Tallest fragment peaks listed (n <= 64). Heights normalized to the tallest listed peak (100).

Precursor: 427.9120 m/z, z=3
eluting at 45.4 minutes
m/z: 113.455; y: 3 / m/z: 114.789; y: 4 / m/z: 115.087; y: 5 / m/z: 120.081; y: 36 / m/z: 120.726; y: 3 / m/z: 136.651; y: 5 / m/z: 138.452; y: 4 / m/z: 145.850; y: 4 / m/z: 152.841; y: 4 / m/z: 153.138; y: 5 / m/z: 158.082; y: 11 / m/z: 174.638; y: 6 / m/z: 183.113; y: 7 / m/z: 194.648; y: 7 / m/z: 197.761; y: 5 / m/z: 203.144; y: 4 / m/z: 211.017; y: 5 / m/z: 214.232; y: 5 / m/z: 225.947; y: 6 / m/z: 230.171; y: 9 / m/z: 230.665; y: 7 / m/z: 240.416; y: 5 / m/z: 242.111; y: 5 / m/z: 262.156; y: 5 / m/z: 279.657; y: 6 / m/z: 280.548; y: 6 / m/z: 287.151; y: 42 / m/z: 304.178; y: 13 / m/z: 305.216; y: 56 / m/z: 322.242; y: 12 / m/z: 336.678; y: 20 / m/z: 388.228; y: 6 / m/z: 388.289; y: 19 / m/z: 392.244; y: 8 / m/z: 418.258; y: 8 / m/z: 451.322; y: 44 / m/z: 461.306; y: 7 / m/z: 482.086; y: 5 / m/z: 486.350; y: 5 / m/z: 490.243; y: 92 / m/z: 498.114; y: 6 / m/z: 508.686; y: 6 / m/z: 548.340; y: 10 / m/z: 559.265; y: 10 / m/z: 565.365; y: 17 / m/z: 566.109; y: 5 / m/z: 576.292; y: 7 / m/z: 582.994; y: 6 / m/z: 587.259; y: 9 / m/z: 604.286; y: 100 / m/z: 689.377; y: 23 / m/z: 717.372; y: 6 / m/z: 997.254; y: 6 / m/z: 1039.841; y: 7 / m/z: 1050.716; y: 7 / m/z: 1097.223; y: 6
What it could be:
- FRADNLNK(+304.21) (99%)
Modified residues: a TMTpro tag on K8; Molecular formula: C50[13C]7H93N15[15N]2O16; Monoisotopic mass: 1280.7162 Da; Mass error: -1.6 ppm; Cleavages seen: 5 of 7; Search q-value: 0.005; Species: Mus musculus
Identified fragments:
120.081: Imm-F
287.151: b2-17
304.178: b2
305.216: cleaved tag
451.322: y1
490.243: b4
548.340: y2-17
565.365: y2
576.292: a5
587.259: b5-17
604.286: b5
689.377: a6
717.372: b6

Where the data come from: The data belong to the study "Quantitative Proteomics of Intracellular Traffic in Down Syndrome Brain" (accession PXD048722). The specimen is from Mus musculus. The sample: strain: Ts65Dn x B6C3F1 offspring; material: cerebral cortex synaptic fraction; extract: Triton-insoluble synaptic fraction. Peptides were produced with trypsin as the protease. These spectra were measured on Orbitrap Fusion.